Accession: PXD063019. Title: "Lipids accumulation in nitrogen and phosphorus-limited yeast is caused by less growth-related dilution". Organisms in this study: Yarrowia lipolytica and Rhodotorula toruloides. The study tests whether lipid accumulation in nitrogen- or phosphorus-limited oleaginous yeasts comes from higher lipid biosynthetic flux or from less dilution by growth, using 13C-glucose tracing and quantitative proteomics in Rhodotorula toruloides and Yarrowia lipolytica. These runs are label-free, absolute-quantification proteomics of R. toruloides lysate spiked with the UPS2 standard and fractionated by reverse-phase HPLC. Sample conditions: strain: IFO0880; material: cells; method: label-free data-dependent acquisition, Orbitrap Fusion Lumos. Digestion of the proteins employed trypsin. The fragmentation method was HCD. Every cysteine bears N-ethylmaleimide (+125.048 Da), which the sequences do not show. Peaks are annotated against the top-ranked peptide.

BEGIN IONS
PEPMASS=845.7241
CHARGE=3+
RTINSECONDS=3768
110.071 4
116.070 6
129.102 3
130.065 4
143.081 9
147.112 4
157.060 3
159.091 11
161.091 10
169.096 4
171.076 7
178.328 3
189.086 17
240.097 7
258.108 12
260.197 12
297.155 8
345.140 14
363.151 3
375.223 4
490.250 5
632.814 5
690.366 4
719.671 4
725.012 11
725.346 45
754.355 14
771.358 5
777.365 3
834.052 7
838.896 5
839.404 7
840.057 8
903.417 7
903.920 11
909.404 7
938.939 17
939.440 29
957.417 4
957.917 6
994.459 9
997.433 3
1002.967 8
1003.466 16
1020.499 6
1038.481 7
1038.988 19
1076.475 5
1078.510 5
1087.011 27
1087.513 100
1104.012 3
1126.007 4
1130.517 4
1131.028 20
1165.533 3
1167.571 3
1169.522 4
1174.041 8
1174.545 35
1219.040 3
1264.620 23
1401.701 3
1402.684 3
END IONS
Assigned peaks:
- 147.112: y1 +K
- 260.197: y2 +L
- 375.223: y3 +D
- 490.250: y4 +D
- 690.366: y6 +TV
- 1020.499: y9 +SGW
- 1167.571: y10 +F
- 1264.620: y11 +P
- 632.814: y11 2+
- 838.896: y15 2+
- 903.417: y16 2+ +E
- 938.939: y17 2+ +A
- 1002.967: y18 2+ +Q
- 1038.481: y19 2+ +A
- 1087.011: y20 2+ +P
- 1174.041: y22 2+ +SS
- 189.086: b2 +ST
- 363.151: b4 +SS
- 129.102: y1-H2O
- 1003.466: y9-NH3
- 994.459: y18-NH3 2+
- 1165.533: y22-NH3 2+
- 171.076: b2-H2O
- 258.108: b3-H2O
- 345.140: b4-H2O
- 161.091: a2
- 840.057: parent-NH3 3+
- 169.096: internal PA
- 297.155: internal PAQ
- 110.071: immonium H
- 159.091: immonium W
- 839.404: y15 2+ isotope
- 903.920: y16 2+ isotope
- 939.440: y17 2+ isotope
Top hit: STSSPAQAESSTHPFSGWTVDDLK
Probability: 99%
PTMs: none
Precursor error: -2.2 ppm
Share of listed intensity explained: 48%
Bond coverage: 15 of 23
Measured neutral mass: 2534.150 Da
Peptide ends: one end was not made by the enzyme